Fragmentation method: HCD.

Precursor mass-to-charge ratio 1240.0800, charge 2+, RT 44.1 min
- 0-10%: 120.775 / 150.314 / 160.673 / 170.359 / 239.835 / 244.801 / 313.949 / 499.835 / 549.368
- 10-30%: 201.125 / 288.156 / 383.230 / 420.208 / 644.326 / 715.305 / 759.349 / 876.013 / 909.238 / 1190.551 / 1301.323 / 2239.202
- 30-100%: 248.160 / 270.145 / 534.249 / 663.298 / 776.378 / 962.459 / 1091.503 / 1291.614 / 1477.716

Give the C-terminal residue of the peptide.
K (lysine).

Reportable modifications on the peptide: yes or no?
None to report.

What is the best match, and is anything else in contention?
  VTSLNEDNESVTVEWIENGDTK	99%

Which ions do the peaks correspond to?
* 248.160 = y2
* 420.208 = y4
* 534.249 = y5
* 663.298 = y6
* 776.378 = y7
* 962.459 = y8
* 1091.503 = y9
* 1190.551 = y10
* 1291.614 = y11
* 1477.716 = y13
* 201.125 = b2
* 288.156 = b3
* 644.326 = b6
* 759.349 = b7
* 270.145 = b3-H2O
* 383.230 = b4-H2O

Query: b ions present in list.
b2, b3, b6 and b7.

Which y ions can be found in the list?
y2, y4, y5, y6, y7, y8, y9, y10, y11 and y13.

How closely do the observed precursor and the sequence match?
Compared with the calculated m/z (1240.0772), the error amounts to +2.3 ppm.

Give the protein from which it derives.
Kinesin-like protein KIF2A (KIF2A, O00139), residues 29 to 50.